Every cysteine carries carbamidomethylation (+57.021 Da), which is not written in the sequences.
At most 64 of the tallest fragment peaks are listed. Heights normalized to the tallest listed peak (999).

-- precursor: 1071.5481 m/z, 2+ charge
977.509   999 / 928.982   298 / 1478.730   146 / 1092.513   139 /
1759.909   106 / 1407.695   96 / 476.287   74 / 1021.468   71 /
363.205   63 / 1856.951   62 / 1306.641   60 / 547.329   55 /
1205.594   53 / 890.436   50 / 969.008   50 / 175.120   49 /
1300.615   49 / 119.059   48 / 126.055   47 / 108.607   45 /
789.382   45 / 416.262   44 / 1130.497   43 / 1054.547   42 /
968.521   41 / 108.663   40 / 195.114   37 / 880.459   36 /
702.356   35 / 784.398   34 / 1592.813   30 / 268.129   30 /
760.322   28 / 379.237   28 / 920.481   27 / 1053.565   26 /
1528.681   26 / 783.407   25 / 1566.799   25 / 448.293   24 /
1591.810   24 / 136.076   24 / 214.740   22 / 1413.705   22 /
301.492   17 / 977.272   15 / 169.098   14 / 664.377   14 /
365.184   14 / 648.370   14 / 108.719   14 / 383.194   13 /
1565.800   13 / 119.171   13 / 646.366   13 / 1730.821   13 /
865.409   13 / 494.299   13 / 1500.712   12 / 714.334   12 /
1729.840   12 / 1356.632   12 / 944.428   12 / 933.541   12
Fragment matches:
m/z 175.120: y1 +R
m/z 416.262: y3 +LQ
m/z 702.356: y6 +GND
m/z 789.382: y7 +S
m/z 890.436: y8 +T
m/z 1021.468: y9 +M
m/z 1092.513: y10 +A
m/z 1205.594: y11 +I
m/z 1306.641: y12 +T
m/z 1407.695: y13 +T
m/z 1478.730: y14 +A
m/z 1591.810: y15 +I
m/z 1759.909: y17 +PA
m/z 880.459: y17^2+
m/z 1856.951: y18 +P
m/z 928.982: y18^2+
m/z 977.509: y19^2+ +P
m/z 383.194: b4
m/z 664.377: b7 +PAI
m/z 268.129: b3-H2O
m/z 365.184: b4-H2O
m/z 169.098: PA internal
m/z 195.114: PP internal
m/z 363.205: PPPA internal
m/z 379.237: PPAI internal
m/z 476.287: PPPAI internal
m/z 547.329: PPPAIA internal
m/z 1592.813: y15 M+1
Sequences that fit:
- TSPPPAIATTIAMTSGNDLQR	0.99
Molecular formula: C90H152N26O32S; Mass error: +1.4 ppm; Bonds covered: 15 of 20; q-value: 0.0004; Protein: Integrator complex subunit 7 (INTS7, Q5ZL91); Protein positions: 642-662; Species: Gallus gallus; Measured neutral mass: 2141.082 Da; Order taken from the database: T1-S2, P5-A6, G16-D18, L19-Q20

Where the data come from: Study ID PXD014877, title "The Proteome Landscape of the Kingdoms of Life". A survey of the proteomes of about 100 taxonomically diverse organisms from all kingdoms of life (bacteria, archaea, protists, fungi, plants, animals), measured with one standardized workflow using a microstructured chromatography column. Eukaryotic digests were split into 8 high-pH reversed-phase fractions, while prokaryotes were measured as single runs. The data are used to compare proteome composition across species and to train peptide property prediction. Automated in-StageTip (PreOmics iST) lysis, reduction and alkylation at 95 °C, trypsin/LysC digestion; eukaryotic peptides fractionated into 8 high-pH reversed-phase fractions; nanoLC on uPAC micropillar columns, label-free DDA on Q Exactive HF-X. Experimental condition: organism: Gallus gallus; fraction: high-pH fraction 7. For digestion, trypsin was used. How were the ions fragmented? By HCD.